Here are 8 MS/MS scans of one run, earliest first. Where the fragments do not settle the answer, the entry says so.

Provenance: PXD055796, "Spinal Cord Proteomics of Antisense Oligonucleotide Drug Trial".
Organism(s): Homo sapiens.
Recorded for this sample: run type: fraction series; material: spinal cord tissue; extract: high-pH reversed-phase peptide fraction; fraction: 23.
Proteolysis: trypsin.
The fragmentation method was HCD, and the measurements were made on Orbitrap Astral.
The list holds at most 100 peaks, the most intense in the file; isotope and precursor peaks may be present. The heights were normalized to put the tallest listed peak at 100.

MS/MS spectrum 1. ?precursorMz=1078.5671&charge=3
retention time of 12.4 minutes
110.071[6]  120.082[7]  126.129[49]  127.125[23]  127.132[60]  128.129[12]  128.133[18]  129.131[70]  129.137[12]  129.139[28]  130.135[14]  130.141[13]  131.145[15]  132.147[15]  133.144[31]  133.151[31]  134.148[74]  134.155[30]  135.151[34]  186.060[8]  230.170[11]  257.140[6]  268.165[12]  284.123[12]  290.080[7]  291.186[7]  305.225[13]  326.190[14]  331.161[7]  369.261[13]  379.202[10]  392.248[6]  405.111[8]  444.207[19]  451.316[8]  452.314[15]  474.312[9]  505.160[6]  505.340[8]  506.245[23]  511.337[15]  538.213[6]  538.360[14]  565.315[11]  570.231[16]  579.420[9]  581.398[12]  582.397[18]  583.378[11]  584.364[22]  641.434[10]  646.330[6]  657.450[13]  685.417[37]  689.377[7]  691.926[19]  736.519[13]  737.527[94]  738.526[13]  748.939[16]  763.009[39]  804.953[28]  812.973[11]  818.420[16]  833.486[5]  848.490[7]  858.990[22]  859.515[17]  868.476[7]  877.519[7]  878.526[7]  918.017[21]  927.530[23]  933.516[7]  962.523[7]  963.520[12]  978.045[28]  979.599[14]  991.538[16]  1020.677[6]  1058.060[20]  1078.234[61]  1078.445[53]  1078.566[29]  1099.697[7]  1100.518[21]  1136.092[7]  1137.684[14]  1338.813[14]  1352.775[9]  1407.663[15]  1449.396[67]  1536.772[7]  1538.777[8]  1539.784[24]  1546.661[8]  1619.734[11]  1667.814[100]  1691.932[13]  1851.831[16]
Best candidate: (tmtpro)-K(tmtpro)PWFLTNEVEEC(cam)ENYFSK(tmtpro) via the M+1 peak
How sure: 98%
Source protein: NAD-capped RNA hydrolase NUDT12 (NUDT12, Q9BQG2)
Measured neutral mass: 3232.679 Da (M+1 peak)
Identified fragments: 120.082 immonium F, 126.129 reporter ion, 127.125 reporter ion, 127.132 reporter ion, 128.129 reporter ion, 128.133 reporter ion, 129.131 reporter ion, 129.137 reporter ion, 129.139 reporter ion, 130.135 reporter ion, 130.141 reporter ion, 131.145 reporter ion, 132.147 reporter ion, 133.144 reporter ion, 133.151 reporter ion, 134.148 reporter ion, 134.155 reporter ion, 135.151 reporter ion, 369.261 b1++, 444.207 internal TNEV, 451.316 y1, 538.360 y2, 584.364 b4++, 685.417 y3, 737.527 b1, 738.526 b1 13C, 812.973 b8++, 848.490 y4, 918.017 b10-H2O++, 962.523 y5, 963.520 y5 13C, 991.538 b11++, 1078.234 parent+++, 1078.566 parent+++ 13C, 1136.092 b13++, 1851.831 y12

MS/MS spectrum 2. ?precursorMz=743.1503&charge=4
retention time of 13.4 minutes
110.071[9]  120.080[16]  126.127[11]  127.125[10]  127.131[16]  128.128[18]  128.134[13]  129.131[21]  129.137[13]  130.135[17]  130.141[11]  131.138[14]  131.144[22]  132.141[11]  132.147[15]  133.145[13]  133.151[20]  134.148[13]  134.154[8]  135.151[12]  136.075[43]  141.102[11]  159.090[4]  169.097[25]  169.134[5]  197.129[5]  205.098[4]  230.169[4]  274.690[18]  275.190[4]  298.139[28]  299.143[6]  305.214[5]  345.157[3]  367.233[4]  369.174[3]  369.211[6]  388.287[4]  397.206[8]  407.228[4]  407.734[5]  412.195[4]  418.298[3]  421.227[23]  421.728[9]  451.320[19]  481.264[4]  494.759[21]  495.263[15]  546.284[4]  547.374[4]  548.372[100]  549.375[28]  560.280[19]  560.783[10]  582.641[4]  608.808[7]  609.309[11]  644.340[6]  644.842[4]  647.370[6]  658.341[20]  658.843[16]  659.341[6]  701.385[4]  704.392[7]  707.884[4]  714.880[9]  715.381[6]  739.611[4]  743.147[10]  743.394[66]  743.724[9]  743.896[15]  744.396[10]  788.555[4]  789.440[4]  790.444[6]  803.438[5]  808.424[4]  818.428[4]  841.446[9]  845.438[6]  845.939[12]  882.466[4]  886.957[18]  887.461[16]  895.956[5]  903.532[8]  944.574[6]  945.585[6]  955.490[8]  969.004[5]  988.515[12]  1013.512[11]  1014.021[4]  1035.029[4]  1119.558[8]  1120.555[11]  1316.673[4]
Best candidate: (tmtpro)-LNDGHFMPVLGFGTYAPAEVPK(tmtpro) via the M+1 peak
How sure: 99%
Measured neutral mass: 2968.572 Da (M+1 peak)
Identified fragments: 110.071 immonium H, 120.080 immonium F, 126.127 reporter ion, 127.125 reporter ion, 127.131 reporter ion, 128.128 reporter ion, 128.134 reporter ion, 129.131 reporter ion, 129.137 reporter ion, 130.135 reporter ion, 130.141 reporter ion, 131.138 reporter ion, 131.144 reporter ion, 132.141 reporter ion, 132.147 reporter ion, 133.145 reporter ion, 133.151 reporter ion, 134.148 reporter ion, 134.154 reporter ion, 135.151 reporter ion, 136.075 immonium Y, 141.102 internal AP-CO, 169.097 internal AP, 169.134 internal PV-CO, 197.129 internal PV, 205.098 internal GF, 274.690 y2++, 275.190 y2++ 13C, 298.139 internal PAE, 299.143 internal PAE 13C, 305.214 tag ion, 367.233 internal PVLG, 369.174 internal APAE, 397.206 internal PAEV, 418.298 b1, 421.227 b5++, 421.728 b5++ 13C, 451.320 y1, 494.759 b6++, 495.263 b6++ 13C, 548.372 y2, 549.375 y2 13C, 560.280 b7++, 560.783 b7++ 13C, 608.808 b8++, 609.309 b8++ 13C, 647.370 b3, 658.341 b9++, 658.843 b9++ 13C, 659.341 b9++ 13C2, 704.392 b4, 714.880 b10++, 715.381 b10++ 13C, 808.424 b12-NH3++, 841.446 b5, 845.438 b13++, 845.939 b13++ 13C, 886.957 b14-H2O++, 887.461 b14-H2O++ 13C, 895.956 b14++, 944.574 y6, 945.585 y6 13C, 988.515 b6, 1119.558 b7, 1120.555 b7 13C

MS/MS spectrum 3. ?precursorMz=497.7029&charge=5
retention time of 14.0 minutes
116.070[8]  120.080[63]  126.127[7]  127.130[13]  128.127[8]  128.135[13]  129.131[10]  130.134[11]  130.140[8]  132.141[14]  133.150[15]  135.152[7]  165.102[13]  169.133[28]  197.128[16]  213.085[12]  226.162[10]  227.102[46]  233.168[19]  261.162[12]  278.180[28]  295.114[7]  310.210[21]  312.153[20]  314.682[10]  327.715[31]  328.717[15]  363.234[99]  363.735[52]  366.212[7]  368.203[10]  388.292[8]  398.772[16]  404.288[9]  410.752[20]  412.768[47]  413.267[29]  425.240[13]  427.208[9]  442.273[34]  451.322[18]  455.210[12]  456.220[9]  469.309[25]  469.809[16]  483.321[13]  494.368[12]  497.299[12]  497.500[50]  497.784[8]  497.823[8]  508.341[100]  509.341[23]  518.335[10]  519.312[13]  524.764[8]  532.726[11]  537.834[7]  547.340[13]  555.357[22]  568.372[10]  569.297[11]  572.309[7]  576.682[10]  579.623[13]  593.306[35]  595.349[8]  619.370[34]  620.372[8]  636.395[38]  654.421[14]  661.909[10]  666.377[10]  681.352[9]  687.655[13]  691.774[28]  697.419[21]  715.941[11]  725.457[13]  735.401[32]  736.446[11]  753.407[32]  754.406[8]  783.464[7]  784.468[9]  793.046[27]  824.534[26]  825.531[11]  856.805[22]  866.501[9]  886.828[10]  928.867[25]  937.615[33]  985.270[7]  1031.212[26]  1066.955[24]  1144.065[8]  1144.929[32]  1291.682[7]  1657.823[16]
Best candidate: (tmtpro)-HIVAVLPEIDPVLFQGK(tmtpro) via the M+1 peak
How sure: 99%
Source protein: N-acetyl-D-glucosamine kinase (NAGK, Q9UJ70)
Measured neutral mass: 2483.478 Da (M+1 peak)
Identified fragments: 120.080 immonium F, 126.127 reporter ion, 127.130 reporter ion, 128.127 reporter ion, 128.135 reporter ion, 129.131 reporter ion, 130.134 reporter ion, 130.140 reporter ion, 132.141 reporter ion, 133.150 reporter ion, 135.152 reporter ion, 226.162 y1++, 278.180 b2++, 310.210 internal VLP, 312.153 internal DPV, 327.715 b3++, 363.234 b4++, 363.735 b4++ 13C, 412.768 b5++, 413.267 b5++ 13C, 425.240 internal IDPV, 442.273 b1, 451.322 y1, 455.210 internal PEID, 469.309 b6++, 469.809 b6++ 13C, 497.500 parent^5, 508.341 y2, 509.341 y2 13C, 555.357 b2, 595.349 y8-H2O++, 619.370 y3-NH3, 620.372 y3-NH3 13C, 636.395 y3, 654.421 b3, 725.457 b4, 783.464 y4, 784.468 y4 13C, 824.534 b5, 825.531 b5 13C, 937.615 b6

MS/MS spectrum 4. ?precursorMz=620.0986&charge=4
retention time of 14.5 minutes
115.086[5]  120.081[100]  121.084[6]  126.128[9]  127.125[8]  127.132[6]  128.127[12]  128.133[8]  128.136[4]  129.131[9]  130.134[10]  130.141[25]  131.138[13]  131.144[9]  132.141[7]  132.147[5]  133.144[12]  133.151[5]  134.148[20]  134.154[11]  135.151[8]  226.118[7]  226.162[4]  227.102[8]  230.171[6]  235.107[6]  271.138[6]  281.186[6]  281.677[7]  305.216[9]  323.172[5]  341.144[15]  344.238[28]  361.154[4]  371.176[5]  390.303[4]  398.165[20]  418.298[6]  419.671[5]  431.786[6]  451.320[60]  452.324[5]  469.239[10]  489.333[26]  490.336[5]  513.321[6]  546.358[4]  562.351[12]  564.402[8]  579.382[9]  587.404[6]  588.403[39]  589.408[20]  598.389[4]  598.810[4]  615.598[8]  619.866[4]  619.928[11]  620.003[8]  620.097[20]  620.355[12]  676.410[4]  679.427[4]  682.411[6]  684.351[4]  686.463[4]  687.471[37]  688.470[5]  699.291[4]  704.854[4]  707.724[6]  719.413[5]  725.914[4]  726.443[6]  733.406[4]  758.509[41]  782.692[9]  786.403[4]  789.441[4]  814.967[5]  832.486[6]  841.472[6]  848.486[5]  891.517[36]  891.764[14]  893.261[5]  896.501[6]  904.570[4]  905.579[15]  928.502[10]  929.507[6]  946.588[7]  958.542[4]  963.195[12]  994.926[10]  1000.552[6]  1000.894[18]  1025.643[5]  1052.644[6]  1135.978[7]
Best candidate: (tmtpro)-IAVVAFFPENGVSDFQK(tmtpro) via the M+1 peak
How sure: 99%
Source protein: Threonine synthase-like 1 (THNSL1, Q8IYQ7)
Measured neutral mass: 2476.365 Da (M+1 peak)
Identified fragments: 120.081 immonium F, 121.084 immonium F 13C, 126.128 reporter ion, 127.125 reporter ion, 127.132 reporter ion, 128.127 reporter ion, 128.133 reporter ion, 128.136 reporter ion, 129.131 reporter ion, 130.134 reporter ion, 130.141 reporter ion, 131.138 reporter ion, 131.144 reporter ion, 132.141 reporter ion, 132.147 reporter ion, 133.144 reporter ion, 133.151 reporter ion, 134.148 reporter ion, 134.154 reporter ion, 135.151 reporter ion, 226.162 y1++, 227.102 internal PE, 271.138 internal NGV, 281.677 y2-NH3++, 305.216 tag ion, 341.144 internal PEN, 390.303 a1, 398.165 internal PENG, 418.298 b1, 451.320 y1, 452.324 y1 13C, 489.333 b2, 490.336 b2 13C, 562.351 y2-NH3, 579.382 y2, 588.403 b3, 589.408 b3 13C, 615.598 parent-NH3++++, 687.471 b4, 688.470 b4 13C, 726.443 y3, 758.509 b5, 786.403 y11++, 841.472 y4, 905.579 b6, 928.502 y5, 929.507 y5 13C, 1052.644 b7

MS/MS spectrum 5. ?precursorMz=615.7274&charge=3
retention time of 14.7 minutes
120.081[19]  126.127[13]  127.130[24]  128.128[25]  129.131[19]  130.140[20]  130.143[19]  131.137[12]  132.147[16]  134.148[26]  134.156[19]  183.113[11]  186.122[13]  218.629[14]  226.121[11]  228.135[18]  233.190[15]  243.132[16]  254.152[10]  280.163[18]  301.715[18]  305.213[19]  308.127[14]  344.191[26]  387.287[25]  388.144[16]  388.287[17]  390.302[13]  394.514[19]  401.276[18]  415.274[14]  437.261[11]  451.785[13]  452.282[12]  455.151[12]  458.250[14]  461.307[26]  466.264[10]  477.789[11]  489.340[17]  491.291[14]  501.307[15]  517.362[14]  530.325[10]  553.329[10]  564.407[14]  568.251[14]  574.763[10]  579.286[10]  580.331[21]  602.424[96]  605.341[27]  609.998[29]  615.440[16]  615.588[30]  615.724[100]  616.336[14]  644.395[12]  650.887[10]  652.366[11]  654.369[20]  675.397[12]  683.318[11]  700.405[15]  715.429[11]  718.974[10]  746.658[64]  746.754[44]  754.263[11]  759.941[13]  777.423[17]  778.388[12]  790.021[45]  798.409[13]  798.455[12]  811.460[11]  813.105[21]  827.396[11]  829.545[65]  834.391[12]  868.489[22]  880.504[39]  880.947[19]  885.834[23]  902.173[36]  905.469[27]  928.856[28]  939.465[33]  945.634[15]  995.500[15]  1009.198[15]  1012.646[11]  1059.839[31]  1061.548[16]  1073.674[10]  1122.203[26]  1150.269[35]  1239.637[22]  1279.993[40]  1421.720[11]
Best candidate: no peptide assigned
Measured neutral mass: 1844.160 Da

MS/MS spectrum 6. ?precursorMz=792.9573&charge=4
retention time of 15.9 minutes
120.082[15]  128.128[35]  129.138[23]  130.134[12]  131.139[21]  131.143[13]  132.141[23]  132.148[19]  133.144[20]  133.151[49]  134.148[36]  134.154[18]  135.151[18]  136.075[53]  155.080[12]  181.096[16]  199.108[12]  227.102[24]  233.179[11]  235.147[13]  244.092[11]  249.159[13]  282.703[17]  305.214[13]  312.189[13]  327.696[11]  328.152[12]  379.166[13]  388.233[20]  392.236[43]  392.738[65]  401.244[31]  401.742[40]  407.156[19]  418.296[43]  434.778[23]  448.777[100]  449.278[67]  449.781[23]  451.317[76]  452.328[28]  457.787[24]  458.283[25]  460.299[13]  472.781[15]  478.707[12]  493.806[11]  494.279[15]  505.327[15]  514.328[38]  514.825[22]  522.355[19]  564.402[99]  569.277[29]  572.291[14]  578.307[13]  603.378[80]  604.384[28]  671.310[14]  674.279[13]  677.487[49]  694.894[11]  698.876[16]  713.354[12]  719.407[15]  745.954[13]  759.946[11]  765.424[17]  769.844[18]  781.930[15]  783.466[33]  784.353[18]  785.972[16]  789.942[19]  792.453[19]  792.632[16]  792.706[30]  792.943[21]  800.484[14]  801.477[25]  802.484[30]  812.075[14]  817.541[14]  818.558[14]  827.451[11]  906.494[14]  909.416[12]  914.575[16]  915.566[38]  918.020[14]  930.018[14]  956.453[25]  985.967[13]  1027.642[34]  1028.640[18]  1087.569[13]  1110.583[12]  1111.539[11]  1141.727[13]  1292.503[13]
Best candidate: (tmtpro)-IGQPTLLLYVDAGPETMTQ(deam)RLLK(tmtpro) via the M+2 peak
How sure: 85%
Source protein: Adenylate kinase isoenzyme 1 (AK1, P00568)
Measured neutral mass: 3167.800 Da (M+2 peak)
Identified fragments: 128.128 reporter ion, 129.138 reporter ion, 130.134 reporter ion, 131.139 reporter ion, 131.143 reporter ion, 132.141 reporter ion, 132.148 reporter ion, 133.144 reporter ion, 133.151 reporter ion, 134.148 reporter ion, 134.154 reporter ion, 135.151 reporter ion, 136.075 immonium Y, 244.092 internal DAG, 282.703 y2++, 305.214 tag ion, 312.189 internal PTL, 418.296 b1, 451.317 y1, 564.402 y2, 603.378 b3, 604.384 b3 13C, 677.487 y3, 783.466 b5-H2O, 789.942 y11++, 792.453 parent++++, 792.706 parent++++ 13C, 801.477 b5, 802.484 b5 13C, 1027.642 b7, 1028.640 b7 13C

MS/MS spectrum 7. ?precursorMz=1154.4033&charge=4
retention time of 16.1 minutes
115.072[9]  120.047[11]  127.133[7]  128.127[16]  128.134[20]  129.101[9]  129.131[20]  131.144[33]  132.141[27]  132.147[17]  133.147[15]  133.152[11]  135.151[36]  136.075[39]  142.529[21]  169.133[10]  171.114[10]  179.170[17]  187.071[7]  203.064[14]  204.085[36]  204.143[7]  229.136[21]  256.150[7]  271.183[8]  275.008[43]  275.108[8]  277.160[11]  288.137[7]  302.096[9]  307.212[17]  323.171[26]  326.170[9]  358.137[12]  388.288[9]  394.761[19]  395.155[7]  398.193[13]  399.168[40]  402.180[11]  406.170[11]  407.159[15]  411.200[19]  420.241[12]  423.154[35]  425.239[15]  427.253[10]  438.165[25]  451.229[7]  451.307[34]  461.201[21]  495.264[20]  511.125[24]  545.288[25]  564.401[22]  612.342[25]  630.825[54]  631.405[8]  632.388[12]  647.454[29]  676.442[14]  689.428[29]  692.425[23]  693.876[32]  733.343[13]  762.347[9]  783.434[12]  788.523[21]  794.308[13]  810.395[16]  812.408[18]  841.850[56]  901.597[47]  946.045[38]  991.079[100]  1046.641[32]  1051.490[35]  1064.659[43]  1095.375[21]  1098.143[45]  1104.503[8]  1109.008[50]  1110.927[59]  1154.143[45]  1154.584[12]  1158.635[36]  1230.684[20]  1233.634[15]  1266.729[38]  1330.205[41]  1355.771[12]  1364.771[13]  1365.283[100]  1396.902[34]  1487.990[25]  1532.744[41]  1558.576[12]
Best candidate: (tmtpro)-LASVLLYSDYGIGEVPVEPLDVPLPSTIRPASPVAGSPK(tmtpro) via the M+2 peak
How sure: 60%
Measured neutral mass: 4613.584 Da (M+2 peak)
Identified fragments: 127.133 reporter ion, 128.127 reporter ion, 128.134 reporter ion, 129.131 reporter ion, 131.144 reporter ion, 132.141 reporter ion, 132.147 reporter ion, 133.147 reporter ion, 133.152 reporter ion, 135.151 reporter ion, 136.075 immonium Y, 692.425 y4, 788.523 b5, 901.597 b6, 1046.641 b7-H2O, 1064.659 b7, 1266.729 b9, 1355.771 y24-H2O++, 1364.771 y24++, 1365.283 y24++ 13C

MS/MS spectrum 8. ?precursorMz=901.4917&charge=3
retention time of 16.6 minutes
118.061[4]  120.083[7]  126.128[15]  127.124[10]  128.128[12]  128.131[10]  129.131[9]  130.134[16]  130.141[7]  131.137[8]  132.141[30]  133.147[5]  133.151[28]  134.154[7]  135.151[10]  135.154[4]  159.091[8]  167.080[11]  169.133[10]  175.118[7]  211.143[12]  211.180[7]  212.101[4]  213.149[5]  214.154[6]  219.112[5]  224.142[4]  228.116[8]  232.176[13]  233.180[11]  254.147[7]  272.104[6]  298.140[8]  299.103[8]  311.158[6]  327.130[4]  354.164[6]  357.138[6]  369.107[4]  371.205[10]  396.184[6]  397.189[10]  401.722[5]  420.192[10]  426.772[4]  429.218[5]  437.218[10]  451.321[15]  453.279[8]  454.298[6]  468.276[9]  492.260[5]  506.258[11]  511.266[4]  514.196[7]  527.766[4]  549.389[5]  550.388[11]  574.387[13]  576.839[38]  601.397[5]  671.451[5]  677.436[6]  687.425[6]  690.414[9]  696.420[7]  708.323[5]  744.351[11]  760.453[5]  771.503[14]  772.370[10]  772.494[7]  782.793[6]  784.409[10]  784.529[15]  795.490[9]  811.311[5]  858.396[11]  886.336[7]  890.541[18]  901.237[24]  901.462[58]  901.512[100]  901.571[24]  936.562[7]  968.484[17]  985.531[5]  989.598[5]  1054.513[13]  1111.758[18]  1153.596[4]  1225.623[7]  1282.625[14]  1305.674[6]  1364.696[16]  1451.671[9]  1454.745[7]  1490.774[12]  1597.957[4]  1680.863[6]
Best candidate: (tmtpro)-YMN(deam)SGPVVAMVWEGLNVVK(tmtpro)
How sure: 40%
Measured neutral mass: 2701.453 Da
Identified fragments: 126.128 reporter ion, 127.124 reporter ion, 128.128 reporter ion, 128.131 reporter ion, 129.131 reporter ion, 130.134 reporter ion, 130.141 reporter ion, 131.137 reporter ion, 132.141 reporter ion, 133.147 reporter ion, 133.151 reporter ion, 134.154 reporter ion, 135.151 reporter ion, 135.154 reporter ion, 159.091 immonium W, 451.321 y1, 468.276 b1, 550.388 y2, 858.396 b5, 1054.513 b7, 1153.596 b8, 1454.745 b11